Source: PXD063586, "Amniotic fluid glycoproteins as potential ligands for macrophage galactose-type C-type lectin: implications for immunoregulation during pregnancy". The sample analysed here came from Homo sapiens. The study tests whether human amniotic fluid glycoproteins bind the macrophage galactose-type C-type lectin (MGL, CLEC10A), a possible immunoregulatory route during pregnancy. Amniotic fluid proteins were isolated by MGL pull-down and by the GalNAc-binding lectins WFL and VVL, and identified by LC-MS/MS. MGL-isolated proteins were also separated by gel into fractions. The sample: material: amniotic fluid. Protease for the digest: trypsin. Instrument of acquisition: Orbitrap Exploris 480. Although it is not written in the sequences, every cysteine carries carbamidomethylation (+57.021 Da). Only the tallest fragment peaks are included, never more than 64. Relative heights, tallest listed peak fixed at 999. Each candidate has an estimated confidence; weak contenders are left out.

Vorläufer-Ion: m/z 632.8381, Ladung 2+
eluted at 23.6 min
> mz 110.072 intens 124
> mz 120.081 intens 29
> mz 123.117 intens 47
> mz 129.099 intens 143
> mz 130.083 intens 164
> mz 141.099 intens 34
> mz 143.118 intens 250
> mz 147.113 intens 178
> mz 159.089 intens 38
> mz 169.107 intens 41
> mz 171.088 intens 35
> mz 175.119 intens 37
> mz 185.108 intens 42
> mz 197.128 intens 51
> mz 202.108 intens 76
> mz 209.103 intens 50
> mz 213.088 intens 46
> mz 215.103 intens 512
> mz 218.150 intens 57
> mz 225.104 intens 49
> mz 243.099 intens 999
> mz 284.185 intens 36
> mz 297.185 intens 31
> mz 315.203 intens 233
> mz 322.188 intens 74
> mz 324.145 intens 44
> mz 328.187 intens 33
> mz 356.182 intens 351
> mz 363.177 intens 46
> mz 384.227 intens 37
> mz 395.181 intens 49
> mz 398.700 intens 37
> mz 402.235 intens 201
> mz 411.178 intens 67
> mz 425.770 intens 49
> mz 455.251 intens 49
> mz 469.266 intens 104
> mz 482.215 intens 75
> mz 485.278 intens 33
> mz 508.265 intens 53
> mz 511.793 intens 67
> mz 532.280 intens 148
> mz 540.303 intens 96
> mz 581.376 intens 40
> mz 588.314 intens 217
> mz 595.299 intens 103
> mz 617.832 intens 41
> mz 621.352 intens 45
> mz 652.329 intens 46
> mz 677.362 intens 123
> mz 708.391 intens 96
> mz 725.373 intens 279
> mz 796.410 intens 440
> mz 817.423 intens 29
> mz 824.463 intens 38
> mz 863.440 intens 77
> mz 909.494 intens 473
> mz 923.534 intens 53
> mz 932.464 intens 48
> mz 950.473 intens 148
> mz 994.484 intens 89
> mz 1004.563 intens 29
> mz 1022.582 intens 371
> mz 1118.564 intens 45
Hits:
1) (+26)-SEILAHWSPAK [0.60]
Precursor neutral mass: 1263.662 Da
Matched peaks: b2 243.099 | a2 215.103 | y8 909.494 | y7 796.410 | y9 1022.582 | b3 356.182 | y6 725.373 | y3 315.203 | y5 588.314 | y4 402.235 | y1 147.113 | b8 950.473 | imm(H) 110.072 | b6 677.362 | b4 469.266 | b5 540.303 | b7 863.440 | internal AHWS 482.215 | internal LAH 322.188 | internal HWS 411.178 | y9++ 511.793 | y2 218.150 | internal LAHW 508.265 | internal AH 209.103 | internal AHW 395.181 | y8++ 455.251 | b8-H2O 932.464 | b10 1118.564 | internal HW 324.145 | imm(W) 159.089 | y4-H2O 384.227 | a3 328.187 | y9-H2O 1004.563